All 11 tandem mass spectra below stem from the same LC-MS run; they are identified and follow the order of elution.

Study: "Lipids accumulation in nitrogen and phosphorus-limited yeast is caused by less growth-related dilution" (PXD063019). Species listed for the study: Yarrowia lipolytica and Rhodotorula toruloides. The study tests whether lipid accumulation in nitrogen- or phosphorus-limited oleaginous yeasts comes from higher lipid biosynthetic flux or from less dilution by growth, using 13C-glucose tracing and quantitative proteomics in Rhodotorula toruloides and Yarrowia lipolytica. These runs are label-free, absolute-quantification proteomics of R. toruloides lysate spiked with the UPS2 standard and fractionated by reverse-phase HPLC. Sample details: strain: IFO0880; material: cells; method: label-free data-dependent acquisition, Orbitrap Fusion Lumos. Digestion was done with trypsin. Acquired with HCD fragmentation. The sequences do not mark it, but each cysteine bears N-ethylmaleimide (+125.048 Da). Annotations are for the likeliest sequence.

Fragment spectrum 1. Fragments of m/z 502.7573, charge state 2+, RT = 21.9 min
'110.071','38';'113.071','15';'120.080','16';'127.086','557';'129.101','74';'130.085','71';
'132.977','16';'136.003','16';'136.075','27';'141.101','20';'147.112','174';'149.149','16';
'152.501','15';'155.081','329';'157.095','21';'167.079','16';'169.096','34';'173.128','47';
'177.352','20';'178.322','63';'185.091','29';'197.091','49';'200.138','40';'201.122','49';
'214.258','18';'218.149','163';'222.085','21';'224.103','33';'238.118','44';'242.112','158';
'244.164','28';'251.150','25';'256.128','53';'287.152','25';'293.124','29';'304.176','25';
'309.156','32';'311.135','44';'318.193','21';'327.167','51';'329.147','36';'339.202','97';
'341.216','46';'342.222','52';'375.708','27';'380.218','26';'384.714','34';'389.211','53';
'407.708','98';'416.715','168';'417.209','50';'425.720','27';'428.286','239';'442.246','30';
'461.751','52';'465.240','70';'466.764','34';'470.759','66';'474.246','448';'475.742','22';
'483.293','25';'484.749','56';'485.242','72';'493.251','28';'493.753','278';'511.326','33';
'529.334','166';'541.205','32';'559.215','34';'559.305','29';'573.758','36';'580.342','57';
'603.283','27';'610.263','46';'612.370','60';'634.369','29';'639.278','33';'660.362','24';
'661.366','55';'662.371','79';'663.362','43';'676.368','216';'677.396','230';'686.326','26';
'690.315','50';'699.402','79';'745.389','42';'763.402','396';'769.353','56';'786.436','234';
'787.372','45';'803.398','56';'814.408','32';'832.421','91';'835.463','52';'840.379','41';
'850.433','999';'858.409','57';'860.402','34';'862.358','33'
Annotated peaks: 147.112 is y1 +K | 218.149 is y2 +A | 428.286 is y4 +PL | 529.334 is y5 +T | 676.368 is y6 +M[Oxidation] | 763.402 is y7 +S | 850.433 is y8 +S | 425.720 is y8^2 | 474.246 is y9^2 +P | 155.081 is b2 +GP | 242.112 is b3 +S | 329.147 is b4 +S | 787.372 is b8 | 858.409 is b9 +A | 129.101 is y1-H2O | 130.085 is y1-NH3 | 200.138 is y2-H2O | 201.122 is y2-NH3 | 511.326 is y5-H2O | 612.370 is y6-CH4SO | 699.402 is y7-CH4SO | 745.389 is y7-H2O | 786.436 is y8-CH4SO | 832.421 is y8-H2O | 416.715 is y8-H2O^2 | 417.209 is y8-NH3^2 | 442.246 is y9-CH4SO^2 | 465.240 is y9-H2O^2 | 224.103 is b3-H2O | 311.135 is b4-H2O | 559.215 is b6-H2O | 769.353 is b8-H2O | 840.379 is b9-H2O | 127.086 is a2 | 470.759 is prec-CH4SO^2 | 493.753 is prec-H2O^2 | 157.095 is int. PS-CO | 167.079 is int. PS-H2O | 185.091 is int. PS
ID: GPSSM[Oxidation]TPLAK, probability 99%

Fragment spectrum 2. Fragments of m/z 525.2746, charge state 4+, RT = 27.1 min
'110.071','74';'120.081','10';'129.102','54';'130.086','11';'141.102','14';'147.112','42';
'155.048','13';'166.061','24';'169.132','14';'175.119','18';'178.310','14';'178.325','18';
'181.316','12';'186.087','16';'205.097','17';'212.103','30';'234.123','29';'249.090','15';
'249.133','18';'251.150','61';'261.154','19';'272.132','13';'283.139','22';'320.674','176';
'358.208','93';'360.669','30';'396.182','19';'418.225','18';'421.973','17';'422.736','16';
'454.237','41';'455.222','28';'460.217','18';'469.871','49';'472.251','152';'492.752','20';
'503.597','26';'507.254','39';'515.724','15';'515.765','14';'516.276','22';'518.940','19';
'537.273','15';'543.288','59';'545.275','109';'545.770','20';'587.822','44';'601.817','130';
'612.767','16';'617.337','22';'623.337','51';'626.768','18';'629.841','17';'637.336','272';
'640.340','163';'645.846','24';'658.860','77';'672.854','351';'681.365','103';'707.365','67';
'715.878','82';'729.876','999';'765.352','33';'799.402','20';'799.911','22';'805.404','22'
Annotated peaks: 147.112 is y1 +K | 261.154 is y2 +N | 358.208 is y3 +P | 472.251 is y4 +N | 543.288 is y5 +A | 640.340 is y6 +P | 320.674 is y6^2 | 545.275 is b9^2 | 601.817 is b10^2 +L | 637.336 is b11^2 +A | 672.854 is b12^2 +A | 729.876 is b13^2 +N | 129.102 is y1-H2O | 130.086 is y1-NH3 | 454.237 is y4-H2O | 455.222 is y4-NH3 | 805.404 is b15-NH3^2 | 186.087 is int. AN | 212.103 is int. NP | 283.139 is int. ANP
ID: AESYRRPTQLAANPANPNK, probability 99%

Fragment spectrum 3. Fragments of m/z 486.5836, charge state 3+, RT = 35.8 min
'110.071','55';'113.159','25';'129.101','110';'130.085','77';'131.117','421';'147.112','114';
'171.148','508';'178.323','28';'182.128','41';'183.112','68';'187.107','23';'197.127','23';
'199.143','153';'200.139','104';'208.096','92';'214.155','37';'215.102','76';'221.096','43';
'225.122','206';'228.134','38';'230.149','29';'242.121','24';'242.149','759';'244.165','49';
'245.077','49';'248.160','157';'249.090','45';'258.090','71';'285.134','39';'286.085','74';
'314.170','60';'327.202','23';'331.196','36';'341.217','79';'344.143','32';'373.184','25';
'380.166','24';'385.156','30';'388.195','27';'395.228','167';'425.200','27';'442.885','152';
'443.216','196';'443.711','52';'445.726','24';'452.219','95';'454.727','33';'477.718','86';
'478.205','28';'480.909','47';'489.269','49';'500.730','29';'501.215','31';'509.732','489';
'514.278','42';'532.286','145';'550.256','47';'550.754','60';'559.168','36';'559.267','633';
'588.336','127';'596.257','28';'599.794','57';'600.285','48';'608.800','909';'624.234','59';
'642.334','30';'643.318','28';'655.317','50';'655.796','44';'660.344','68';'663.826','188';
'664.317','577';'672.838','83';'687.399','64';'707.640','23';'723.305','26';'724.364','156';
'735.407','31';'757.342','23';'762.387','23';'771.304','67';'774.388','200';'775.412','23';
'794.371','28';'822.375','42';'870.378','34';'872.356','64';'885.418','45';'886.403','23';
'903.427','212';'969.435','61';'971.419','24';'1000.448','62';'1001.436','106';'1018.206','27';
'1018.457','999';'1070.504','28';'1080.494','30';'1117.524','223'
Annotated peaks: 147.112 is y1 +K | 248.160 is y2 +T | 395.228 is y3 +F | 532.286 is y4 +H | 660.344 is y5 +Q | 774.388 is y6 +N | 903.427 is y7 +E | 452.219 is y7^2 | 1018.457 is y8 +D | 509.732 is y8^2 | 1117.524 is y9 +V | 559.267 is y9^2 | 608.800 is y10^2 +V | 242.149 is b2 +LQ | 341.217 is b3 +V | 129.101 is y1-H2O | 130.085 is y1-NH3 | 230.149 is y2-H2O | 514.278 is y4-H2O | 642.334 is y5-H2O | 643.318 is y5-NH3 | 885.418 is y7-H2O | 886.403 is y7-NH3 | 443.216 is y7-H2O^2 | 1000.448 is y8-H2O | 1001.436 is y8-NH3 | 500.730 is y8-H2O^2 | 501.215 is y8-NH3^2 | 550.256 is y9-H2O^2 | 550.754 is y9-NH3^2 | 599.794 is y10-H2O^2 | 600.285 is y10-NH3^2 | 663.826 is y11-H2O^2 | 664.317 is y11-NH3^2 | 225.122 is b2-NH3 | 214.155 is a2 | 480.909 is prec-NH3^3 | 171.148 is int. VV-CO | 187.107 is int. VD-CO | 199.143 is int. VV | 200.139 is int. QV-CO | 215.102 is int. VD | 228.134 is int. QV | 245.077 is int. DE | 285.134 is int. HF | 314.170 is int. VVD | 327.202 is int. QVV | 344.143 is int. VDE | 380.166 is int. NQH | 110.071 is Imm-H
ID: LQVVDENQHFTK, probability 99%

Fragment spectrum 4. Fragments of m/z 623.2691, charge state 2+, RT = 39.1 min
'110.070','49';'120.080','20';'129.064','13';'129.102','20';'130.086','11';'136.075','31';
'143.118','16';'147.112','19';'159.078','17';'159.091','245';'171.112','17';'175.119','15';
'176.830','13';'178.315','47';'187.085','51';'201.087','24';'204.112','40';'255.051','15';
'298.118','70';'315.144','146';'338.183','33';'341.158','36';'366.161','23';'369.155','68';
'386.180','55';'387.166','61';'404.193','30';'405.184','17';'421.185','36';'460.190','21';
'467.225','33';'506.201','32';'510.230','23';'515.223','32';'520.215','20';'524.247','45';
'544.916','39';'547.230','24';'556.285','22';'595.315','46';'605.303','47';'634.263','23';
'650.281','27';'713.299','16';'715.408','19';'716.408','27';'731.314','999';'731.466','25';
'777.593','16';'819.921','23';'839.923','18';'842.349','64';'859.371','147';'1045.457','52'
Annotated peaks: 175.119 is y1 +R | 460.190 is y3 +GC | 547.230 is y4 +S | 634.263 is y5 +S | 731.314 is y6 +P | 366.161 is y6^2 | 859.371 is y7 +Q | 1045.457 is y8 +W | 201.087 is b2 +EA | 387.166 is b3 +W | 515.223 is b4 +Q | 713.299 is y6-H2O | 842.349 is y7-NH3 | 421.185 is y7-H2O^2 | 369.155 is b3-H2O | 315.144 is int. WQ | 386.180 is int. AWQ | 159.091 is Imm-W
ID: EAWQPSSGCR, probability 99%

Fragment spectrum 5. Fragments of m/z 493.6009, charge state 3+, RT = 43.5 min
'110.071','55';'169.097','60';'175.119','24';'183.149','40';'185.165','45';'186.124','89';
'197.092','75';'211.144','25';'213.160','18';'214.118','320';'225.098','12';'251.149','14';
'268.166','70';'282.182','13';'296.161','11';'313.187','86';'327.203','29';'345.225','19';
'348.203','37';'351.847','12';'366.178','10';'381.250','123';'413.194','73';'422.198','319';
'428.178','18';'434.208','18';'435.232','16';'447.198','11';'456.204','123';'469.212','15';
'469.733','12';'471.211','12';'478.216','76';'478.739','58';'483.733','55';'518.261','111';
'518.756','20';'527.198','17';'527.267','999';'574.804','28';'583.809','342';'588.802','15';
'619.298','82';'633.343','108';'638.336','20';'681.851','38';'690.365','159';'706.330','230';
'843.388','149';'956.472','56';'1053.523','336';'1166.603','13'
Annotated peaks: 175.119 is y1 +R | 619.298 is y5 | 706.330 is y6 +S | 843.388 is y7 +H | 422.198 is y7^2 | 956.472 is y8 +L | 478.739 is y8^2 | 1053.523 is y9 +P | 527.267 is y9^2 | 1166.603 is y10 +I | 583.809 is y10^2 | 633.343 is y11^2 +V | 690.365 is y12^2 +N | 214.118 is b2 +VN | 313.187 is b3 +V | 413.194 is y7-H2O^2 | 469.733 is y8-H2O^2 | 518.261 is y9-H2O^2 | 518.756 is y9-NH3^2 | 574.804 is y10-H2O^2 | 681.851 is y12-NH3^2 | 197.092 is b2-NH3 | 296.161 is b3-NH3 | 186.124 is a2 | 183.149 is int. IP-CO | 185.165 is int. VI-CO | 211.144 is int. IP | 213.160 is int. VI | 225.098 is int. HS | 251.149 is int. LH | 327.203 is int. NVI | 348.203 is int. PLH | 435.232 is int. PLHS | 110.071 is Imm-H
ID: VNVIPLHSGMQQR, probability 99%

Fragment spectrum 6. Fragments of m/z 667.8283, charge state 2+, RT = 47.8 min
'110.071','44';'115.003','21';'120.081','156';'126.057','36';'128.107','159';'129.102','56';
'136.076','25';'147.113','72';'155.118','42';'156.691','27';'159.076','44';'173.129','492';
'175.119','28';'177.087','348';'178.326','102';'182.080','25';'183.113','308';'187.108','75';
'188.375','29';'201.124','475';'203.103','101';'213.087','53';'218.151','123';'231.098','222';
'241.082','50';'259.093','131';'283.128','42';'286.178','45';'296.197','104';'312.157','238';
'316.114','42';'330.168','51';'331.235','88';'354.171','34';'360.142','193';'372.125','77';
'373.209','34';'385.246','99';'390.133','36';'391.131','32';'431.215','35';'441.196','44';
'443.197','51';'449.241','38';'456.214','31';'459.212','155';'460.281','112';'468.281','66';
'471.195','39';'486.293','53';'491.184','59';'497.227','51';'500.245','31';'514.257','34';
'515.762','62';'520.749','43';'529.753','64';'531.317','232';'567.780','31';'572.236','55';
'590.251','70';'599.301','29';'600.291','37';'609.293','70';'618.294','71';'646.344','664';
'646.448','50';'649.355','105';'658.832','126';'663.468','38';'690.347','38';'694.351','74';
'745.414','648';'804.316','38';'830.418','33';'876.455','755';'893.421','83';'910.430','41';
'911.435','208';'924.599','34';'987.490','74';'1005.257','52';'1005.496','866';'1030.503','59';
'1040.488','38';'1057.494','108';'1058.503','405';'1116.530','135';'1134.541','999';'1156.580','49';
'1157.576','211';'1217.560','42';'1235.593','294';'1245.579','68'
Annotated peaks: 147.113 is y1 +K | 218.151 is y2 +A | 331.235 is y3 +L | 460.281 is y4 +E | 531.317 is y5 +A | 646.344 is y6 +D | 745.414 is y7 +V | 373.209 is y7^2 | 876.455 is y8 +M | 1005.496 is y9 +E | 1134.541 is y10 +E | 567.780 is y10^2 | 1235.593 is y11 +T | 618.294 is y11^2 | 201.124 is b2 +VT | 330.168 is b3 +E | 459.212 is b4 +E | 590.251 is b5 +M | 129.102 is y1-H2O | 987.490 is y9-H2O | 1116.530 is y10-H2O | 609.293 is y11-H2O^2 | 183.113 is b2-H2O | 312.157 is b3-H2O | 441.196 is b4-H2O | 572.236 is b5-H2O | 173.129 is a2 | 431.215 is a4 | 658.832 is prec-H2O^2 | 203.103 is int. TE-CO | 213.087 is int. TE-H2O | 231.098 is int. TE | 241.082 is int. EE-H2O | 259.093 is int. EE | 316.114 is int. DAE | 360.142 is int. TEE | 372.125 is int. EEM-H2O | 390.133 is int. EEM | 491.184 is int. TEEM
ID: VTEEMVDAELAK, probability 99%

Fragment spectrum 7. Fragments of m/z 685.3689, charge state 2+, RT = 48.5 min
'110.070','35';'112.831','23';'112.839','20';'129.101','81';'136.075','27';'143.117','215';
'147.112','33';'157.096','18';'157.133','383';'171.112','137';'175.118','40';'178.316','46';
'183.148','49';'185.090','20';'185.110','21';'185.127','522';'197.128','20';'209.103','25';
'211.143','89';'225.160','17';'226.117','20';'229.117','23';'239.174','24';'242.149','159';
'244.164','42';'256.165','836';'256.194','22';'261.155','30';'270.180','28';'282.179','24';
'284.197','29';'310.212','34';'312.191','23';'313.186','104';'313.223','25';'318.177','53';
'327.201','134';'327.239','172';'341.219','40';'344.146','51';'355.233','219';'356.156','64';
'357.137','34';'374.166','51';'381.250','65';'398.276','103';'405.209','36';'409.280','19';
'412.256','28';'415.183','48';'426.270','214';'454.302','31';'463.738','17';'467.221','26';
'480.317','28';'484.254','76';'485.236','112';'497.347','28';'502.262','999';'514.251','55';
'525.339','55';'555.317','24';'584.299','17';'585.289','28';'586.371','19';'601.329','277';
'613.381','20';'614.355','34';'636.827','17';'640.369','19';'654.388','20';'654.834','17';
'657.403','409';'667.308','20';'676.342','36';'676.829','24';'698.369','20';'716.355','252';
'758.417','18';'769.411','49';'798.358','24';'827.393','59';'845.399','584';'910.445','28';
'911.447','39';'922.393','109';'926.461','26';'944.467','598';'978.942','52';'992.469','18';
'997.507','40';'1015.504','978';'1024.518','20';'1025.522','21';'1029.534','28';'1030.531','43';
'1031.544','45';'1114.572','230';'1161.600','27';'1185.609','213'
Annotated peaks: 147.112 is y1 +K | 261.155 is y2 +N | 318.177 is y3 +G | 405.209 is y4 +S | 502.262 is y5 +P | 601.329 is y6 +V | 716.355 is y7 +D | 845.399 is y8 +E | 944.467 is y9 +V | 1015.504 is y10 +A | 1114.572 is y11 +V | 1185.609 is y12 +A | 185.127 is b2 +AL | 256.165 is b3 +A | 355.233 is b4 +V | 426.270 is b5 +A | 525.339 is b6 +V | 769.411 is b8 +ED | 129.101 is y1-H2O | 484.254 is y5-H2O | 485.236 is y5-NH3 | 584.299 is y6-NH3 | 827.393 is y8-H2O | 926.461 is y9-H2O | 157.133 is a2 | 327.239 is a4 | 398.276 is a5 | 497.347 is a6 | 143.117 is int. AV-CO | 157.096 is int. PS-CO | 171.112 is int. AV | 185.090 is int. PS | 197.128 is int. VP | 229.117 is int. VE | 242.149 is int. AVA | 270.180 is int. VAV | 284.197 is int. LAV | 341.219 is int. AVAV | 344.146 is int. VED | 356.156 is int. PSGN | 415.183 is int. AVED
ID: ALAVAVEDVPSGNK, probability 99%

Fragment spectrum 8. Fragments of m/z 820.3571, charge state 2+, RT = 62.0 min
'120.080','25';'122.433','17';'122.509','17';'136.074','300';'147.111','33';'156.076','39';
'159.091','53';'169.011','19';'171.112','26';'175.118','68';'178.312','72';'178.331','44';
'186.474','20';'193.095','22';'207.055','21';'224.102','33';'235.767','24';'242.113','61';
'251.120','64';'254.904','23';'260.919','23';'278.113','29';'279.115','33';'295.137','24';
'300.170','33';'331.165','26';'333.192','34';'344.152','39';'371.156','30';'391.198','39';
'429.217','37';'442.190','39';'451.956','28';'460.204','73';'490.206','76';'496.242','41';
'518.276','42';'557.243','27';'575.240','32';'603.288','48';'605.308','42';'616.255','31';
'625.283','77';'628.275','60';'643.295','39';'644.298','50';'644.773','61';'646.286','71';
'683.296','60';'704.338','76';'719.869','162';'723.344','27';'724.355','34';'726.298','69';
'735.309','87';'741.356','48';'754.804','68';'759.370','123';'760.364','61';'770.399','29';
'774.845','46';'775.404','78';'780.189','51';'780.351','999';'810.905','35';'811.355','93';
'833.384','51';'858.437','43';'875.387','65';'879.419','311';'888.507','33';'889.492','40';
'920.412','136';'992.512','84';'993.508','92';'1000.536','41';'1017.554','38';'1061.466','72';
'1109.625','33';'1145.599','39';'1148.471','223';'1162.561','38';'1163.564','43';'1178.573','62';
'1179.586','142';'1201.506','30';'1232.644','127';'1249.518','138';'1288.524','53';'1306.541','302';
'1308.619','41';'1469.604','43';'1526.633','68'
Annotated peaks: 175.118 is y1 +R | 490.206 is y3 +SC | 603.288 is y4 +L | 704.338 is y5 +T | 833.384 is y6 +E | 920.412 is y7 +S | 1148.471 is y8 +C | 1249.518 is y9 +T | 1306.541 is y10 +G | 1469.604 is y11 +Y | 735.309 is y11^2 | 1526.633 is y12 +G | 171.112 is b2 +LG | 391.198 is b4 +YG | 616.255 is y9-H2O^2 | 1288.524 is y10-H2O | 644.773 is y10-H2O^2 | 726.298 is y11-H2O^2 | 754.804 is y12-H2O^2 | 811.355 is prec-H2O^2 | 278.113 is int. GYG | 136.074 is Imm-Y
ID: LGYGTCSETLSCR, probability 99%

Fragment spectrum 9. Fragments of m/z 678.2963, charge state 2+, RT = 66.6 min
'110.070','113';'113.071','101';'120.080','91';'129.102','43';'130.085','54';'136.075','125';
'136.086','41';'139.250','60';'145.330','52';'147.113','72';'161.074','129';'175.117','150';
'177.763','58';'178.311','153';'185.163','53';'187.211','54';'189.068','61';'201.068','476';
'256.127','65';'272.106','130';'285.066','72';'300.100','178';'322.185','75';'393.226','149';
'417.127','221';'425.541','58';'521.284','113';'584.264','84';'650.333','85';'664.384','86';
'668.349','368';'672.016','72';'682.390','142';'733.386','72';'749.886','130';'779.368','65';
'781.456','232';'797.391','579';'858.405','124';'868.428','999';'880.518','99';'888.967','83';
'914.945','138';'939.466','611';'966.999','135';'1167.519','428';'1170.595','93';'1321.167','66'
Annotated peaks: 175.117 is y1 +R | 322.185 is y2 +F | 393.226 is y3 +A | 521.284 is y4 +Q | 668.349 is y5 +F | 797.391 is y6 +E | 868.428 is y7 +A | 939.466 is y8 +A | 1167.519 is y9 +C | 584.264 is y9^2 | 189.068 is b2 +GM | 417.127 is b3 +C | 779.368 is y6-H2O | 161.074 is a2 | 272.106 is int. CA-CO | 300.100 is int. CA | 120.080 is Imm-F
ID: GMCAAEFQAFR, probability 99%

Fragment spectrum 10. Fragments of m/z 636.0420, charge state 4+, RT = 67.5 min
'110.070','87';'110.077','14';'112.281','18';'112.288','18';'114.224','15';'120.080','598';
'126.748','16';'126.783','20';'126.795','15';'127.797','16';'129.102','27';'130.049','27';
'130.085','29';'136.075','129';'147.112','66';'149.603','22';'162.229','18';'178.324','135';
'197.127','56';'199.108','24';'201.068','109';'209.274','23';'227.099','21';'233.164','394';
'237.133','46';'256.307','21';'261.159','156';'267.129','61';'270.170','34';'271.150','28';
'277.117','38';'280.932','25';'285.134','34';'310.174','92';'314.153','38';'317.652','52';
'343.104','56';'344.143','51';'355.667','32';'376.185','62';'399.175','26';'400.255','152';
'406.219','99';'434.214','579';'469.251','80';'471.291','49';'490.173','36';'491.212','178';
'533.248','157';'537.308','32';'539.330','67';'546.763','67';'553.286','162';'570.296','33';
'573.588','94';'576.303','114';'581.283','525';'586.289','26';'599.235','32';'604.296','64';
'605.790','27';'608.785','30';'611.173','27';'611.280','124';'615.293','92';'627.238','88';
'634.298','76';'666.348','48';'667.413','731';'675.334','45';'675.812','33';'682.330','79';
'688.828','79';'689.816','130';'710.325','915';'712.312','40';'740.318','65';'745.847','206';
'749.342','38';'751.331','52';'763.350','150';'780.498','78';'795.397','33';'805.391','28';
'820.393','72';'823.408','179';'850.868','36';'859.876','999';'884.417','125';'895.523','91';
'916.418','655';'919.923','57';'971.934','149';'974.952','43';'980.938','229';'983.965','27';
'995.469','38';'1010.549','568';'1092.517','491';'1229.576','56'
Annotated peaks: 147.112 is y1 +K | 310.174 is y2 +Y | 537.308 is y4 +QV | 666.348 is y5 +E | 995.469 is y8 +EAE | 1092.517 is y9 +P | 546.763 is y9^2 | 1229.576 is y10 +H | 615.293 is y10^2 | 688.828 is y11^2 +F | 745.847 is y12^2 +N | 859.876 is y13^2 +C | 573.588 is y13^3 | 916.418 is y14^2 +L | 611.280 is y14^3 | 980.938 is y15^2 +E | 271.150 is b3 +RGG | 434.214 is b4 +Y | 581.283 is b5 +F | 710.325 is b6 +E | 355.667 is b6^2 | 823.408 is b7 +L | 129.102 is y1-H2O | 130.085 is y1-NH3 | 850.868 is y13-H2O^2 | 971.934 is y15-H2O^2 | 805.391 is b7-H2O | 406.219 is a4 | 553.286 is a5 | 682.330 is a6 | 277.117 is int. FE | 285.134 is int. FH | 343.104 is int. CN | 399.175 is int. NFH | 490.173 is int. CNF | 627.238 is int. CNFH | 110.070 is Imm-H | 120.080 is Imm-F | 136.075 is Imm-Y
ID: RGGYFELCNFHPEAEEQVYK, probability 99%
Probably co-isolated: FIDDLPVAPGVK [z=2] - 261.159 is b2 | 376.185 is b3 | 400.255 is y4 | 471.291 is y5 | 491.212 is b4 | 604.296 is b5 | 667.413 is y7 | 780.498 is y8 | 895.523 is y9 | 1010.549 is y10

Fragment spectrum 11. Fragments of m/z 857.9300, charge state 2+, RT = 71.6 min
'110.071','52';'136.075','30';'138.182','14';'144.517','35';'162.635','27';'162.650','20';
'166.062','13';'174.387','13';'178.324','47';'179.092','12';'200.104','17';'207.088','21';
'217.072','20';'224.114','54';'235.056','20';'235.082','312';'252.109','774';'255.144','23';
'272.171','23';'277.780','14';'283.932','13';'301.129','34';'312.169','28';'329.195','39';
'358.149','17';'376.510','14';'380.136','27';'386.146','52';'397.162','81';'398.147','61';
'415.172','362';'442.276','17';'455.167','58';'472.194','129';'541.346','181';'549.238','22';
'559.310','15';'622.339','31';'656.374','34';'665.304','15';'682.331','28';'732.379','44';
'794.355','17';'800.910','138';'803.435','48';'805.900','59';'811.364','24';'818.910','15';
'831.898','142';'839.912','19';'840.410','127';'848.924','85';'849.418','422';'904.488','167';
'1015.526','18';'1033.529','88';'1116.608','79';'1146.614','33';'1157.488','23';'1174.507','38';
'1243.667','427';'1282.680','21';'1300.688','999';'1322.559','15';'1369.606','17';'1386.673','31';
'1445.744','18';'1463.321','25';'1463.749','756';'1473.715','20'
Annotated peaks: 272.171 is y2 +PR | 329.195 is y3 +G | 442.276 is y4 +L | 541.346 is y5 +V | 656.374 is y6 +D | 803.435 is y7 +F | 904.488 is y8 +T | 1033.529 is y9 +E | 1146.614 is y10 +L | 1243.667 is y11 +P | 622.339 is y11^2 | 1300.688 is y12 +G | 1463.749 is y13 +Y | 732.379 is y13^2 | 800.910 is y14^2 +H | 252.109 is b2 +NH | 415.172 is b3 +Y | 472.194 is b4 +G | 682.331 is b6 +PL | 1174.507 is b10 | 1386.673 is b12 +VL | 255.144 is y2-NH3 | 312.169 is y3-NH3 | 1015.526 is y9-H2O | 1282.680 is y12-H2O | 1445.744 is y13-H2O | 235.082 is b2-NH3 | 397.162 is b3-H2O | 398.147 is b3-NH3 | 455.167 is b4-NH3 | 665.304 is b6-NH3 | 1157.488 is b10-NH3 | 224.114 is a2 | 848.924 is prec-H2O^2 | 849.418 is prec-NH3^2 | 301.129 is int. HY | 358.149 is int. HYG | 110.071 is Imm-H | 136.075 is Imm-Y
ID: NHYGPLETFDVLGPR, probability 99%